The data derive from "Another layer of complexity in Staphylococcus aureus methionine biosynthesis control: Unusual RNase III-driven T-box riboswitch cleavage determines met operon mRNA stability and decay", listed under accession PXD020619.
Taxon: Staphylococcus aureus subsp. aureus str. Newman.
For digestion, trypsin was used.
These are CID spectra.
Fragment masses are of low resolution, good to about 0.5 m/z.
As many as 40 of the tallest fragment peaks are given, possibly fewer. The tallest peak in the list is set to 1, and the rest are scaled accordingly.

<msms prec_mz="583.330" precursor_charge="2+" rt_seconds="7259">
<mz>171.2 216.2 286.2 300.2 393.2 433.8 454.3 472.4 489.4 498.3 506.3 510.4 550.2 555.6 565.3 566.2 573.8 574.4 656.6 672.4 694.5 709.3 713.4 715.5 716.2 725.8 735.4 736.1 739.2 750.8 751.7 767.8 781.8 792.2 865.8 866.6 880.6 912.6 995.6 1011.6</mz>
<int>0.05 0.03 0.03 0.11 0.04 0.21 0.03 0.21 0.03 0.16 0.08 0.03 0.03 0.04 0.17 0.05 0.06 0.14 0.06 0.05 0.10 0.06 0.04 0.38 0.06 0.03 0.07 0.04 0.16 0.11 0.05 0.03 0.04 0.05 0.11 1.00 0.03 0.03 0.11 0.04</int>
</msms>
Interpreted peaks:
286.2  y2
472.4  y3
656.6  y5
866.6  y7
433.8  y7^2+
995.6  y8
498.3  y8^2+
171.2  b2
300.2  b3
510.4  b5
694.5  b7
880.6  b8
1011.6  b9
454.3  y3-H2O
574.4  parent-H2O^2+
Best match: GLEPLAIWMK(+8)
Probability correct: 99%
Alternatives: none close
PTMs: a heavy SILAC label on K10
Calculated monoisotopic mass: 1164.6457 Da
Backbone bonds with an ion: 6 of 9
Precursor neutral mass: 1164.645 Da